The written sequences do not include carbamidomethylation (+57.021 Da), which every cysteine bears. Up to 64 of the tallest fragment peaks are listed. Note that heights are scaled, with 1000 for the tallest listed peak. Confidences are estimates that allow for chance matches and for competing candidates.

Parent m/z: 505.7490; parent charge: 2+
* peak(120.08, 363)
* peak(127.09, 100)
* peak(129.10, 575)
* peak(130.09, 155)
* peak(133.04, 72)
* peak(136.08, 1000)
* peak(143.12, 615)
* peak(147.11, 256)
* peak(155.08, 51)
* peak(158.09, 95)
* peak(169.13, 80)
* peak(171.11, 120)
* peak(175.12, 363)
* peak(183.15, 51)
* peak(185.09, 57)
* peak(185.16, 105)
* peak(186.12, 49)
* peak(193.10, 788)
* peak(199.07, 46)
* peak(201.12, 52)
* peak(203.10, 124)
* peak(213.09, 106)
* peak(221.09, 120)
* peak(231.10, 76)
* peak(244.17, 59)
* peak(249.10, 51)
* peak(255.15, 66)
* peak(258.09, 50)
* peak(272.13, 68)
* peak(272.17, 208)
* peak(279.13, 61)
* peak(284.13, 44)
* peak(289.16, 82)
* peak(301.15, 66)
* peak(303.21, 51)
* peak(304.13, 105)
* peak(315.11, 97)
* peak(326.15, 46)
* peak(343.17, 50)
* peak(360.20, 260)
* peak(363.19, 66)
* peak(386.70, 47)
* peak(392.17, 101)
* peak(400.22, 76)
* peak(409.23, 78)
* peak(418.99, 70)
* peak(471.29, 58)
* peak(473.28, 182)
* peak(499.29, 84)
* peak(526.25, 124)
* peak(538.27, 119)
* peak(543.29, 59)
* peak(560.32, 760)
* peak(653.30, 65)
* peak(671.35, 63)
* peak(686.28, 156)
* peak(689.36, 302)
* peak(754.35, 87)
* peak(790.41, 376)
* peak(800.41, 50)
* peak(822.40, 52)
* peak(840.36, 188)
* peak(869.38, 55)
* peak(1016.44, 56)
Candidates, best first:
1) GYTESLANR (prob. 0.99)
Modifications: none | Monoisotopic mass: 1009.4829 Da | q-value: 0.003 | Termini: one end was not made by the enzyme | Order not shown by the fragments: G1-Y2
What each peak is: 175.12 (y1) | 289.16 (y2) | 360.20 (y3) | 473.28 (y4) | 560.32 (y5) | 689.36 (y6) | 790.41 (y7) | 221.09 (b2) | 158.09 (y1-NH3) | 272.13 (y2-NH3) | 343.17 (y3-NH3) | 543.29 (y5-NH3) | 671.35 (y6-H2O) | 386.70 (y7-H2O++) | 304.13 (b3-H2O) | 193.10 (a2) | 201.12 (int(SL)) | 203.10 (int(TE-CO)) | 213.09 (int(TE-H2O)) | 231.10 (int(TE)) | 136.08 (Imm-Y)

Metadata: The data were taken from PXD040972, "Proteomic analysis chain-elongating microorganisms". Digestion enzyme: trypsin. Instrument: Q Exactive, HCD.